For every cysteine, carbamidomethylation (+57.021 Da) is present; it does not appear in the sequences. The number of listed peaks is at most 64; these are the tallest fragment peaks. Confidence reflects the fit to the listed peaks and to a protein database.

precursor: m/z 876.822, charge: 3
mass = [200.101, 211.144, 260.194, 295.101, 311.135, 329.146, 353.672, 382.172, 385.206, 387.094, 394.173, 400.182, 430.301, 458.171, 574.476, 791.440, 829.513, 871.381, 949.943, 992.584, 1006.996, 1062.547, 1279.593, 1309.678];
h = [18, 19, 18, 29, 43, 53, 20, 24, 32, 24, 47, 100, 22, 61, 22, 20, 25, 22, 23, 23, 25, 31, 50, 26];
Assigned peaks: {"400.182": "b(4)", "329.146": "b(3)", "311.135": "b(3)-H2O", "385.206": "int. PSIS", "1309.678": "y(12)", "829.513": "y(8)", "382.172": "b(4)-H2O", "992.584": "y(9)", "430.301": "y(4)", "211.144": "int. IP", "260.194": "y(2)", "200.101": "int. AQ"}
Proposed peptide: EAQAIPSISPVIIDTTYASQLGIIK
Confidence: 0.90
Modified residues: none; Matched intensity: 52%; Bond coverage: 7 of 24; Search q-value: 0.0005; From protein: N-acetylmuramoyl-L-alanine amidase (Fjoh_4944, A5FA27); Protein positions: 45-69; Measured neutral mass: 2627.444 Da; Order not fixed by the main ion series: E1-Q3, I5-I13, D14-T16, A18-L21, G22-I23, I24-K25

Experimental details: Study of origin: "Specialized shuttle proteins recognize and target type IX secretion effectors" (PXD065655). The sample analysed here came from Flavobacterium johnsoniae. Recorded for this sample: strain: CJ1827 (streptomycin-resistant derivative of ATCC 17061); material: cell lysate; medium: Casitone Yeast Extract (CYE); extract: anti-GFP co-immunoprecipitation after DSSO cross-linking. Proteins were digested with trypsin. The experiment used Q Exactive Plus as its mass spectrometer. These are deconvoluted peaks, so an ion of higher charge, the precursor included, can appear at its 1+ m/z.